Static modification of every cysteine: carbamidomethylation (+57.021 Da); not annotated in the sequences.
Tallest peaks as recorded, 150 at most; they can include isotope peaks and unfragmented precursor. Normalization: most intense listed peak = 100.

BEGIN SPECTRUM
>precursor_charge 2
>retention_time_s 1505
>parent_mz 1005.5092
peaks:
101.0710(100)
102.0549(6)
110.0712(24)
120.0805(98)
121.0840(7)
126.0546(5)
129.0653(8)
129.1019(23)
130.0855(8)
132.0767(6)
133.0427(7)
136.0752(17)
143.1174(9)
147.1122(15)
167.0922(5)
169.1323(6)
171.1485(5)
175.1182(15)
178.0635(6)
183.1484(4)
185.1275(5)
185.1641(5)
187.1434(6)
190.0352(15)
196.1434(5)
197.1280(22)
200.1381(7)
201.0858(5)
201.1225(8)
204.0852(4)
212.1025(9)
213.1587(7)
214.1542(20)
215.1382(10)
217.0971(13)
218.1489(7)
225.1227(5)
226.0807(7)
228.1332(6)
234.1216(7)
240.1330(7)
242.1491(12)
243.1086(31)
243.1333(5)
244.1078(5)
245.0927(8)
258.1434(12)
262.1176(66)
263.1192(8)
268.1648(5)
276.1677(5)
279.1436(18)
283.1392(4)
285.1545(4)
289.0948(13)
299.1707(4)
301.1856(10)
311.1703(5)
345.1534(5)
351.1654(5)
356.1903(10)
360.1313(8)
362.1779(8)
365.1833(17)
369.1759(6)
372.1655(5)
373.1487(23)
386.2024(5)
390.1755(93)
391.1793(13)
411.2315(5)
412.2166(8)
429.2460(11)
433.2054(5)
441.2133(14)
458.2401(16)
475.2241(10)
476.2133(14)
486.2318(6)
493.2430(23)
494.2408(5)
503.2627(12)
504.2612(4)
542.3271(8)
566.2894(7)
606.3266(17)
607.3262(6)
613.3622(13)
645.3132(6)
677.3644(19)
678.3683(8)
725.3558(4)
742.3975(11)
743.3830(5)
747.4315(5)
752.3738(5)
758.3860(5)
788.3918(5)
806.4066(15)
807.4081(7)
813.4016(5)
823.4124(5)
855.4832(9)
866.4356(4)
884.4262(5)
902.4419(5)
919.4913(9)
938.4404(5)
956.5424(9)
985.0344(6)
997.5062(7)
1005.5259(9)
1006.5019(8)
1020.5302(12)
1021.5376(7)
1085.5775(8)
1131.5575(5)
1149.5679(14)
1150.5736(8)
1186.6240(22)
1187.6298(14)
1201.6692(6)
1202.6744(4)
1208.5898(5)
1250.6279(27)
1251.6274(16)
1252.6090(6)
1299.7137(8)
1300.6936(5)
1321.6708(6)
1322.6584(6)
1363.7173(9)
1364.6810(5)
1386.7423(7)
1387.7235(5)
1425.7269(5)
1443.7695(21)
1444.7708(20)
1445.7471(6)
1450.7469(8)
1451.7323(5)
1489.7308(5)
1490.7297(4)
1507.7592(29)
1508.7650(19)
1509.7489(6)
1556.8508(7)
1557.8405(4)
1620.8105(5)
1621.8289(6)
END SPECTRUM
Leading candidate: FNQIGSLTETLEAIQM(ox)AK
Estimated confidence: near certain, 99%
Chemical formula: C87H144N22O30S
Precursor error: -5.0 ppm
Intensity explained: 69%
Backbone bonds with an ion: 16 of 17
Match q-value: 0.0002
Observed mass: 2009.004 Da
Order not shown by the fragments: F1-N2
Fragment matches: 101.07 = imm Q | 102.05 = imm E | 120.08 = imm F | 121.08 = imm F M+1 | 129.10 = y1-H2O | 130.09 = y1-NH3 | 147.11 = y1 | 185.13 = internal AI | 187.14 = internal LT-CO | 197.13 = internal LT-H2O | 200.14 = y2-H2O | 201.09 = internal EA | 201.12 = y2-NH3 | 214.15 = internal QI-CO | 215.14 = internal LT | 218.15 = y2 | 225.12 = internal LE-H2O | 234.12 = a2 | 240.13 = internal IGS-H2O | 242.15 = internal QI | 243.11 = internal NQ | 243.13 = internal LE | 244.11 = b2-H2O | 245.09 = b2-NH3 | 258.14 = internal IGS | 262.12 = b2 | 263.12 = b2 M+1 | 299.17 = internal QIG | 301.19 = y3-CH4SO | 356.19 = internal NQI | 362.18 = a3 | 365.18 = y3 | 372.17 = b3-H2O | 373.15 = b3-NH3 | 386.20 = internal QIGS | 390.18 = b3 | 391.18 = b3 M+1 | 429.25 = y4-CH4SO | 476.21 = y4-NH3 | 486.23 = b4-NH3 | 493.24 = y4 | 503.26 = b4 | 504.26 = b4 M+1 | 542.33 = y5-CH4SO | 566.29 = y10-H2O++ | 606.33 = y5 | 607.33 = y5 M+1 | 613.36 = y6-CH4SO | 677.36 = y6 | 678.37 = y6 M+1 | 788.39 = y7-H2O | 806.41 = y7 | 807.41 = y7 M+1 | 866.44 = y16-NH3++ | 919.49 = y8 | 956.54 = y9-CH4SO | 1020.53 = y9 | 1021.54 = y9 M+1 | 1085.58 = y10-CH4SO | 1131.56 = y10-H2O | 1149.57 = y10 | 1150.57 = y10 M+1 | 1186.62 = y11-CH4SO | 1187.63 = y11-CH4SO M+1 | 1250.63 = y11 | 1251.63 = y11 M+1 | 1299.71 = y12-CH4SO | 1363.72 = y12 | 1386.74 = y13-CH4SO | 1443.77 = y14-CH4SO | 1444.77 = y14-CH4SO M+1 | 1450.75 = y13 | 1507.76 = y14 | 1508.77 = y14 M+1 | 1556.85 = y15-CH4SO

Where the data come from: Cleaved with trypsin. The peptide ions were fragmented by HCD; the mass spectrometer was Q Exactive HF.